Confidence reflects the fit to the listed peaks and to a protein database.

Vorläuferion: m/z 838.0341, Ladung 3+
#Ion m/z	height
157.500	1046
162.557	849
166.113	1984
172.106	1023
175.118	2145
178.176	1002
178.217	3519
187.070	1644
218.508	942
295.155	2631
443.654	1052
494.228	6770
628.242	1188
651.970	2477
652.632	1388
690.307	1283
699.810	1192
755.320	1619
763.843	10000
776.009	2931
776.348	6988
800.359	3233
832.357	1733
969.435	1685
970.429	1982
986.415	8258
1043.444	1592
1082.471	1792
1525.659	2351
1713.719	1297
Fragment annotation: 175.12 -> y1 +R, 166.11 -> y2^2 +R, 295.16 -> y4^2 +EE, 494.23 -> y8^2, 763.84 -> y13^2, 776.01 -> y21^3, 187.07 -> b2 +AD, 986.42 -> b10, 1043.44 -> b11 +G, 1525.66 -> b15, 969.44 -> y8-18, 970.43 -> y8-17, 832.36 -> precursor-17^3, 776.35 -> y21^3 isotope
Proposed sequence: ADAGEDRVGDGPQQEPGEDEERR
Est. probability: 90%
Molecular formula: C98H154N34O44 | Explained intensity: 68% | Backbone bonds with an ion: 7 of 22 | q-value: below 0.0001 | Precursor neutral mass: 2511.080 Da | Residues the ladder does not order: A1-D2, A3-D10, P12-E15, P16-D19

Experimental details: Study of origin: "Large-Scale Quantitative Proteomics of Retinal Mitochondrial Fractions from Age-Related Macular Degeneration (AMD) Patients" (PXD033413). The sample derives from Homo sapiens. Sample details: material: retinal pigment epithelium, organelle-enriched fraction; clinical group: early AMD (Minnesota Grading System stage 2). The protein sample was treated with trypsin for digestion. These spectra were measured on Orbitrap Fusion Lumos.